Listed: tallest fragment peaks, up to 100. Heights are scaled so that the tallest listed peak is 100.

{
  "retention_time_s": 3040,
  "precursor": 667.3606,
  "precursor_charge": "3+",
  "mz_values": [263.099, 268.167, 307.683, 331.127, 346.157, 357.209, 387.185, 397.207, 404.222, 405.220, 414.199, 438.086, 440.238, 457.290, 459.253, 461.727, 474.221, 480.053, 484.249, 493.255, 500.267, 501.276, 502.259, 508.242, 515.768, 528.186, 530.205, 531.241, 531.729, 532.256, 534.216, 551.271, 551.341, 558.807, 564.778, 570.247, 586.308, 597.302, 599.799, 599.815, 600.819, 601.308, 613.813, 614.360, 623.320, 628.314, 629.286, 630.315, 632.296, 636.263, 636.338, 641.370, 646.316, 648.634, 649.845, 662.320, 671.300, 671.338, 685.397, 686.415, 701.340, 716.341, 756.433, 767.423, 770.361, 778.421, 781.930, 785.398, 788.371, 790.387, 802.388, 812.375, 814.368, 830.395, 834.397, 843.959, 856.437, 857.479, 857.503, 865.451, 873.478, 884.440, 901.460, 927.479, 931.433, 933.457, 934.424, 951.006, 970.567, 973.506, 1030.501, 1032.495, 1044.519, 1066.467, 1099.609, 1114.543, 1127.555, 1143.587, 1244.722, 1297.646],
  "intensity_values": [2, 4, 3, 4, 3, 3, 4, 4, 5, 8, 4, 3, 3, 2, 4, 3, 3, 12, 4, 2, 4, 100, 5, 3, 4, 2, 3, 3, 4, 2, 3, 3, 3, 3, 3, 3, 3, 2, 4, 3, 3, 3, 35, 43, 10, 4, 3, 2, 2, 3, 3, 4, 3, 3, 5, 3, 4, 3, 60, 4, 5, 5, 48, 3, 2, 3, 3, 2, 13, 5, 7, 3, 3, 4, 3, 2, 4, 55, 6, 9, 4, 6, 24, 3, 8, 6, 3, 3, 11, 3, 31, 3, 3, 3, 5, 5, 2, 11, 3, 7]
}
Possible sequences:
- VTNSEKEIELTAALPTQR [50%]
- VTNSEKEIEITAALPTQR [50%]
These differ only by I and L, which have the same mass.
Peak labels (best match): 501.276 (y4), 685.397 (y6), 857.479 (y8), 756.433 (y7), 614.360 (y5), 613.813 (b11-H2O^2), 1030.501 (b9), 901.460 (b8), 788.371 (b7), 970.567 (y9), 1143.587 (b10), 1297.646 (b12-H2O), 884.440 (b8-NH3), 404.222 (y3), 1099.609 (y10), 500.267 (EKEI internal), 484.249 (y4-NH3), 387.185 (EKE internal), 531.241 (b5), 474.221 (SEKE internal), 307.683 (y5^2), 357.209 (LTAA internal), 951.006 (y17^2), 770.361 (b7-H2O)

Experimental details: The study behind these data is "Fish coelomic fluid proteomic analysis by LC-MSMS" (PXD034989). For digestion, trypsin was used. Data acquired on timsTOF Pro.